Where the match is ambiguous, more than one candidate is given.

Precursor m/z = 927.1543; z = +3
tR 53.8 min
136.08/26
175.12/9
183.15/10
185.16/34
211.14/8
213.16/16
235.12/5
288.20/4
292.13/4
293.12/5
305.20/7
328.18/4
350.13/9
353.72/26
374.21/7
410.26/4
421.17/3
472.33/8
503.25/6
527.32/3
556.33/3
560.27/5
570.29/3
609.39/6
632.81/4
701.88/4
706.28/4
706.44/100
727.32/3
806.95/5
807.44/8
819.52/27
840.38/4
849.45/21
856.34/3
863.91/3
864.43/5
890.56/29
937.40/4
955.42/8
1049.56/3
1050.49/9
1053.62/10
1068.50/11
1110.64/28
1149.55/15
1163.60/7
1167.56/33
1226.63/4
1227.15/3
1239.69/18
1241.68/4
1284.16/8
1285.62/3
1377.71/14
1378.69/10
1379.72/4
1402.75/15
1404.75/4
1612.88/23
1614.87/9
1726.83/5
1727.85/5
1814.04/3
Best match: VLDSGDGVSHTVPIYEGYALPHAILR 50%; else VLDSGDGVSHTVPIYEGYALPHAIIR 50%
The I/L forms fit the peaks equally well.
Ion assignments (best match): 136.08 -> immonium Y; 175.12 -> y1; 183.15 -> int PI-CO; 185.16 -> a2; 211.14 -> int PI; 213.16 -> b2; 235.12 -> int PH; 288.20 -> y2; 292.13 -> int GYA; 293.12 -> int YE; 305.20 -> y5++; 328.18 -> b3; 350.13 -> int YEG; 353.72 -> y6++; 374.21 -> int PIY; 410.26 -> y7++; 421.17 -> int EGYA; 472.33 -> y4; 527.32 -> y9++; 560.27 -> int PIYEG; 609.39 -> y5; 632.81 -> b13++; 701.88 -> y12++; 706.44 -> y6; 806.95 -> y14++; 819.52 -> y7; 863.91 -> b17++; 890.56 -> y8; 1050.49 -> b11-H2O; 1053.62 -> y9; 1068.50 -> b11; 1110.64 -> y10; 1149.55 -> b12-H2O; 1167.56 -> b12; 1226.63 -> y23++; 1239.69 -> y11; 1284.16 -> y24++; 1377.71 -> b14; 1402.75 -> y12; 1612.88 -> y14; 1726.83 -> b17

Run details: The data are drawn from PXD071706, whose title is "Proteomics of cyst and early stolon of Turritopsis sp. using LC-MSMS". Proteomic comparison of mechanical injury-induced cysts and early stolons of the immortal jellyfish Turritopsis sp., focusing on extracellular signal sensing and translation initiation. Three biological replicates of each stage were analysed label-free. Experimental condition: organism: Turritopsis sp; material: cyst; treatment: mechanical injury. enzyme=trypsin. Tandem mass spectra were obtained on LTQ Orbitrap by means of HCD fragmentation.